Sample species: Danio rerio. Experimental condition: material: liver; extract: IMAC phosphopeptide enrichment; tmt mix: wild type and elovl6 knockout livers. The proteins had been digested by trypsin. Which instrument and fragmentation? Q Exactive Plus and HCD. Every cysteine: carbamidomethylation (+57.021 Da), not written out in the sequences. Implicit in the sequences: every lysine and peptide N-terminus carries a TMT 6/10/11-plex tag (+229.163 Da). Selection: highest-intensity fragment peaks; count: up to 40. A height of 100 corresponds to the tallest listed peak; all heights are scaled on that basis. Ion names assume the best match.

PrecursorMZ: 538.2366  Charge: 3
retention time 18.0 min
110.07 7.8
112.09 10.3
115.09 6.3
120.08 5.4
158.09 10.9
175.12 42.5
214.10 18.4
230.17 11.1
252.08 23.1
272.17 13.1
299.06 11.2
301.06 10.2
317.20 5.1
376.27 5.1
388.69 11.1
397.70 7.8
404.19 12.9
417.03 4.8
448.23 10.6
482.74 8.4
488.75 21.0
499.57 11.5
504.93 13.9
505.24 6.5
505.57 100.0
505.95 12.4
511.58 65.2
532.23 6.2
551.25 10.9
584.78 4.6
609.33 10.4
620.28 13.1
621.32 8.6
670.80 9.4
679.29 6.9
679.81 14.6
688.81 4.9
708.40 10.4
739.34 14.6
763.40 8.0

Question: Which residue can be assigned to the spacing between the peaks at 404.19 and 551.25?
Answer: The gap amounts to 147.06; the matching residue is phenylalanine (F) at residue mass 147.07.

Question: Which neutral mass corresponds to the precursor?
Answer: The expression (m/z − 1.00728) × 3 evaluates to 1611.688 Da.

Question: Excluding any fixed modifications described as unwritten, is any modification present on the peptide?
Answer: Yes; phosphorylation on S7.

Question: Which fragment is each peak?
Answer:
ion	m/z
y1 +R	175.12
y4 +GGD	404.19
y5 +F	551.25
b1 +S	317.20
b5	739.34
b6++ +R	448.23
y1-NH3	158.09
y6-H3PO4	620.28
y7-H3PO4++	388.69
b7-H3PO4++	482.74
b9-H3PO4++	584.78
b11-H3PO4++	670.80
precursor-H3PO4+++	505.57
precursor-H2O+++	532.23
immonium R-NH3	112.09
immonium F	120.08
cleaved tag	230.17

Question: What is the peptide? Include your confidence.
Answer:
1. SYGSDRS[Phospho]FGGDR (prob. 99%)

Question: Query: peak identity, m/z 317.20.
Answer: m/z 317.20, ion b1, the first residue (S), charge 1+.